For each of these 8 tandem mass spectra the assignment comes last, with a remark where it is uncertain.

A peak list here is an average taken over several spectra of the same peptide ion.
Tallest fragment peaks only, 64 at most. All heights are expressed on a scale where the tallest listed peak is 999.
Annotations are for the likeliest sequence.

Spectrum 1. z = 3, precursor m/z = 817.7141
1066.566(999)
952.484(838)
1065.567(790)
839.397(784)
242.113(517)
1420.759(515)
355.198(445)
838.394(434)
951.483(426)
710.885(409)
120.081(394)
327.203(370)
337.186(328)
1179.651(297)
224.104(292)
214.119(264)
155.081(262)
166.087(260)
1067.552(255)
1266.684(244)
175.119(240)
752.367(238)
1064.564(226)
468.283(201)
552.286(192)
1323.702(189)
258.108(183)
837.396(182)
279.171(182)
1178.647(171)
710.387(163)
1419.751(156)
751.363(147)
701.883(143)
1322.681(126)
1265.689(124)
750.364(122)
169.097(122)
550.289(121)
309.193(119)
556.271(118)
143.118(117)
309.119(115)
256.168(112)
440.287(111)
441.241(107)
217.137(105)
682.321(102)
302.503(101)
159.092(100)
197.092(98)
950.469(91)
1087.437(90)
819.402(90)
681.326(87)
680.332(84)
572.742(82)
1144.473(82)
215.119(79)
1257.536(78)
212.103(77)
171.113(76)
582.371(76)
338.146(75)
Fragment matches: 166.087 y1 +F, 279.171 y2 +L, 1066.566 y10, 256.168 b3 +AAL, 441.241 b5 +NA, 556.271 b6 +D, 1087.437 b11, 1144.473 b12 +G, 1257.536 b13 +L, 120.081 imm(F), 1067.552 y10 M+1
Peptide call: AALNADC[+57.0215]DGQAGLQELAGNATMLF
Conf.: 90%
Lower-ranked matches: n/a
Chemical formula: C102H163N29O37S2
Theoretical neutral mass: 2450.1206 Da
Protein match: 1,4-dihydroxy-2-naphthoyl-CoA synthase (menB, P0ABU0)
Location: 234-257
Protein's organism: Escherichia coli
Order not fixed by the main ion series: A1-L3, N4-A5, C7-A11, E15-M22

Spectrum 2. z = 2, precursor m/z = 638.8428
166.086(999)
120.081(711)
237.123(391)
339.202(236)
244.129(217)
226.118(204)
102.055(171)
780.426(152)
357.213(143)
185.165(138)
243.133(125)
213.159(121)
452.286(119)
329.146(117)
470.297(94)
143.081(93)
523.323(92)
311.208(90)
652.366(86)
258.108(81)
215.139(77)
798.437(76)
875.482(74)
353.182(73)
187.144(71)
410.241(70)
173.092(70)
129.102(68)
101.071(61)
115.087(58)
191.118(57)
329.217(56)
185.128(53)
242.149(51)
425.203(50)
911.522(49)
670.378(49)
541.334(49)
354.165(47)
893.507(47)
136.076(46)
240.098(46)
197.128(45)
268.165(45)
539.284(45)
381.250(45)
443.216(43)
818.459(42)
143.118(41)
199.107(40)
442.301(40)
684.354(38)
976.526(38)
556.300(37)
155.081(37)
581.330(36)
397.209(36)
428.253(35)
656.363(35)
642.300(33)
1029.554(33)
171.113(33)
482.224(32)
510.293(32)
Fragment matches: 166.086 y1 +F, 237.123 y2 +A, 143.081 b2 +AA, 244.129 b3 +T, 357.213 b4 +I, 470.297 b5 +L, 541.334 b6 +A, 670.378 b7 +E, 798.437 b8 +Q, 911.522 b9 +L, 226.118 b3-H2O, 339.202 b4-H2O, 452.286 b5-H2O, 523.323 b6-H2O, 652.366 b7-H2O, 780.426 b8-H2O, 893.507 b9-H2O, 115.087 a2, 329.217 a4, 442.301 a5, 155.081 int(AT-H2O), 173.092 int(AT), 185.128 int(LA), 187.144 int(TI-CO), 197.128 int(TI-H2O), 215.139 int(TI), 240.098 int(EQ-H2O), 242.149 int(QL), 243.133 int(LE), 258.108 int(EQ), 329.146 int(AEQ), 101.071 imm(Q), 102.055 imm(E), 120.081 imm(F)
Peptide call: AATILAEQLEAF
Conf.: 99%
Lower-ranked matches: n/a
Chemical formula: C58H93N13O19
Theoretical neutral mass: 1275.6711 Da
Protein match: DNA-directed RNA polymerase subunit alpha (rpoA, P0A7Z4)
Location: 220-231
Protein's organism: Escherichia coli
Order not fixed by the main ion series: none

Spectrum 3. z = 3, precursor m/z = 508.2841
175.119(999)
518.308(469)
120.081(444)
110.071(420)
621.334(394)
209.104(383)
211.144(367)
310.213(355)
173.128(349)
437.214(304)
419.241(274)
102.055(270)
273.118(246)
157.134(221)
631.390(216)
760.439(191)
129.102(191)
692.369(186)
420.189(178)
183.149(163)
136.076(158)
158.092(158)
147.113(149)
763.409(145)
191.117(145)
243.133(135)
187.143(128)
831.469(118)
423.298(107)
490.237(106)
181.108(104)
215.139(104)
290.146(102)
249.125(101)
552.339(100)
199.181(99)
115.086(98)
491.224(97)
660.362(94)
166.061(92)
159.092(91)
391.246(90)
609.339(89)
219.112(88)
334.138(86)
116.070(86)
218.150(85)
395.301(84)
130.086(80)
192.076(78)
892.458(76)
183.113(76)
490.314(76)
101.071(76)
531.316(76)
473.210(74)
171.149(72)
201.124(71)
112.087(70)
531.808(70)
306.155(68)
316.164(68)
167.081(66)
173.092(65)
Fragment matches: 175.119 y1 +R, 290.146 y2 +D, 437.214 y3 +F, 219.112 y3++, 621.334 y5 +LA, 692.369 y6 +A, 763.409 y7 +A, 892.458 y8 +E, 609.339 y11++ +LVI, 209.104 b2 +AH, 306.155 b3 +P, 419.241 b4 +L, 518.308 b5 +V, 631.390 b6 +I, 760.439 b7 +E, 831.469 b8 +A, 158.092 y1-NH3, 273.118 y2-NH3, 420.189 y3-NH3, 490.237 y4-H2O, 491.224 y4-NH3, 181.108 a2, 391.246 a4, 490.314 a5, 183.149 int(PL-CO), 211.144 int(PL), 215.139 int(IE-CO), 243.133 int(IE), 310.213 int(PLV), 334.138 int(AFD), 423.298 int(PLVI), 552.339 int(PLVIE), 102.055 imm(E), 110.071 imm(H), 112.087 imm(R-NH3), 120.081 imm(F)
Peptide call: AHPLVIEAALAFDR
Conf.: 99%
Lower-ranked matches: n/a
Chemical formula: C70H111N19O19
Theoretical neutral mass: 1521.8304 Da
Protein match: D-tagatose-1,6-bisphosphate aldolase subunit GatZ (gatZ, P0C8J8)
Location: 22-35
Protein's organism: Escherichia coli
Order not fixed by the main ion series: A1-H2, L10-A11

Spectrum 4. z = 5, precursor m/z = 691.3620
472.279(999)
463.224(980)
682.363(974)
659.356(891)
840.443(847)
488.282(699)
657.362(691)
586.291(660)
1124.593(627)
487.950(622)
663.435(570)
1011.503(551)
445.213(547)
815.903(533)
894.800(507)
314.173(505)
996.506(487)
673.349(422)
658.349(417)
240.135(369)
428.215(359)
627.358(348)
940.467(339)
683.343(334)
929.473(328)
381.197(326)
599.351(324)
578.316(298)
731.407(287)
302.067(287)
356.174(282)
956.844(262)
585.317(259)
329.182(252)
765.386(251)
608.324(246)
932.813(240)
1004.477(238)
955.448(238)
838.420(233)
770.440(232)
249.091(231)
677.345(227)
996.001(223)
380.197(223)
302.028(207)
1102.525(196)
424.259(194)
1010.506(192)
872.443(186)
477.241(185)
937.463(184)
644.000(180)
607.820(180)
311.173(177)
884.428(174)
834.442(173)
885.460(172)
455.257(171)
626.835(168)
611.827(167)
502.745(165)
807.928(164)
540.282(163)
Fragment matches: 472.279 y4, 657.362 y6 +AN, 329.182 y6++, 770.440 y7 +L, 996.506 y19++, 1102.525 y21++ +PN[+0.9840], 956.844 y27+++, 356.174 b3 +AHF, 585.317 b5 +TK, 682.363 b6 +P, 455.257 b8++ +NI, 731.407 b13++, 487.950 b13+++, 932.813 b26+++, 424.259 int(PNIV), 488.282 b13+++ M+1
Peptide call: AHFTKPNIVIKPN[+0.9840]AN[+0.9840]SRPTGDTTGYLANPKEV
Conf.: 70%
Lower-ranked matches: AHFTKPNIVIKPN[+0.9840]ANSRPTGDTTGYLAN[+0.9840]PKEV (15%)

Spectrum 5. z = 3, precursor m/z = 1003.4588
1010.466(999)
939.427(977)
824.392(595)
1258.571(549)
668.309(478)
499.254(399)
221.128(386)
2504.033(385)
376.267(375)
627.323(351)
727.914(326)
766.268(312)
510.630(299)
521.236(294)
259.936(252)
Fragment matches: 521.236 y4, 668.309 y5 +F, 824.392 y7 +GV, 939.427 y8 +N[+0.9840], 1010.466 y9 +A, 1258.571 y11 +TF, 499.254 b5, 627.323 b6 +Q
Peptide call: AAENLQSLQGYDPSEFTFAN[+0.9840]GVFC[+57.0215]DVK
Conf.: 90%
Lower-ranked matches: n/a
Chemical formula: C133H194N32O46S
Theoretical neutral mass: 3007.3546 Da
Protein match: Uncharacterized protein YcgJ (ycgJ, P76001)
Location: 63-89
Protein's organism: Escherichia coli
Order not fixed by the main ion series: A1-L5, S7-F16, T17-F18, G21-V22, C24-K27

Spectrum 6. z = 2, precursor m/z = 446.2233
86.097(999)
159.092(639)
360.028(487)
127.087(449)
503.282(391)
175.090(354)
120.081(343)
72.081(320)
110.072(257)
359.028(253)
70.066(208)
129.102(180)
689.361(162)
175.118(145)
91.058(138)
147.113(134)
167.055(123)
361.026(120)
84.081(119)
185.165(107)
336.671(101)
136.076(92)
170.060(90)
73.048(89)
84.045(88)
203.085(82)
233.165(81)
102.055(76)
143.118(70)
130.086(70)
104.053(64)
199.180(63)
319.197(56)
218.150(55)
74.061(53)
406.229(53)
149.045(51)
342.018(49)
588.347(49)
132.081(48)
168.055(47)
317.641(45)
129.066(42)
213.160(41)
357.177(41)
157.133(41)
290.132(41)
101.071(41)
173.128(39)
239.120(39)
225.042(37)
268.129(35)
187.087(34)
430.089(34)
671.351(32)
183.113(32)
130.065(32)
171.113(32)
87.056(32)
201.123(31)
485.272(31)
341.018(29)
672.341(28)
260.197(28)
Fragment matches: 147.113 y1 +K, 218.150 y2 +A, 319.197 y3 +T, 406.229 y4 +S, 503.282 y5 +P, 689.361 y6 +W, 203.085 b2 +AM, 129.102 y1-H2O, 130.086 y1-NH3, 201.123 y2-NH3, 485.272 y5-H2O, 671.351 y6-H2O, 672.341 y6-NH3, 336.671 y6-NH3++, 175.090 a2, 357.177 int(PSTA), 70.066 imm(P), 74.061 imm(T), 84.081 imm(K-NH3), 104.053 imm(M), 159.092 imm(W)
Peptide call: AMWPSTAK
Conf.: 99%
Lower-ranked matches: n/a
Chemical formula: C40H62N10O11S
Theoretical neutral mass: 890.4320 Da
Protein match: Cardiolipin synthase A (clsA, P0A6H8)
Location: 73-80
Protein's organism: Escherichia coli
Order not fixed by the main ion series: A1-M2

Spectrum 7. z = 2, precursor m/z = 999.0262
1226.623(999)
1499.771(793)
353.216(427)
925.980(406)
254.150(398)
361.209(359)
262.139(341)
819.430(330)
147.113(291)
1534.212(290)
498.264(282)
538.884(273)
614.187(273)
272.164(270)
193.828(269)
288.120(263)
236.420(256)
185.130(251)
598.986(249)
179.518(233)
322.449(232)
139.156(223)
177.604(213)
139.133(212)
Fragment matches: 147.113 y1 +K, 262.139 y2 +D, 361.209 y3 +V, 498.264 y4 +H, 1226.623 y10, 185.130 b2 +AL, 272.164 b3 +S, 1499.771 b14, 925.980 b17++ +HVD, 254.150 b3-H2O, 353.216 b4-H2O, 288.120 int(GET)
Peptide call: ALSVGETLPAREFQHVDK
Conf.: 90%
Lower-ranked matches: n/a
Chemical formula: C88H141N25O28
Theoretical neutral mass: 1996.0378 Da
Protein match: Tryptophan biosynthesis protein TrpCF (trpC, P00909)
Location: 359-376
Protein's organism: Escherichia coli
Order not fixed by the main ion series: A1-L2, V4-L8, P9-Q14

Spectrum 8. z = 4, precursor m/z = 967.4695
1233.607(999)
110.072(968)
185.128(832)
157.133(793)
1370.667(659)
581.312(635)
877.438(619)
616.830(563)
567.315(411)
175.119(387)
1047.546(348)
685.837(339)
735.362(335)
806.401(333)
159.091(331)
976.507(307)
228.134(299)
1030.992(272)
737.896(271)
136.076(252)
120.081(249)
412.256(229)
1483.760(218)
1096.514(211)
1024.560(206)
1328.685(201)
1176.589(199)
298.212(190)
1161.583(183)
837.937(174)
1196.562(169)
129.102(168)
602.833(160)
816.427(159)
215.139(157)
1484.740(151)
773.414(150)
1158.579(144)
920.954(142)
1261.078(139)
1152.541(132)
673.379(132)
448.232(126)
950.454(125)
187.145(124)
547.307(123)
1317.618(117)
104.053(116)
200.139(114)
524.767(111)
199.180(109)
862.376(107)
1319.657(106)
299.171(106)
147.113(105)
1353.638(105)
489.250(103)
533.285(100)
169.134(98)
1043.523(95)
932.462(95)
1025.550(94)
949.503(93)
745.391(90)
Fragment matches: 175.119 y1 +R, 448.232 y4 +MAA, 547.307 y5 +V, 735.362 y7 +GM, 806.401 y8 +A, 877.438 y9 +A, 976.507 y10 +V, 1047.546 y11 +A, 1176.589 y12 +E, 1233.607 y13 +G, 1370.667 y14 +H, 685.837 y14++, 1483.760 y15 +L, 1353.638 y26++, 1152.541 y33+++, 185.128 b2 +AL, 298.212 b3 +L, 412.256 b4 +N, 1024.560 b10, 581.312 b11++ +H, 616.830 b12++ +A, 673.379 b13++ +I, 737.896 b14++ +E, 773.414 b15++ +A, 837.937 b16++ +E, 1317.618 b24++, 1158.579 y12-H2O, 157.133 a2, 200.139 int(LN-CO), 228.134 int(LN), 299.171 int(VAAG), 104.053 imm(M), 110.072 imm(H), 120.081 imm(F), 136.076 imm(Y), 159.091 imm(W), 1025.550 b10 M+1, 1484.740 y15 M+1
Peptide call: ALLNLGHTFGHAIEAEMGYGN[+0.9840]WLHGEAVAAGMVMAAR
Conf.: 99%
Lower-ranked matches: n/a
Chemical formula: C171H260N48O49S3
Theoretical neutral mass: 3865.8491 Da
Protein match: 3-dehydroquinate synthase (aroB, P07639)
Location: 241-277
Protein's organism: Escherichia coli
Order not fixed by the main ion series: A1-L2, L5-G10, M17-W22, G31-M32, M34-A36

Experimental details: Material from Escherichia coli was analysed. Peptide fragmentation: HCD.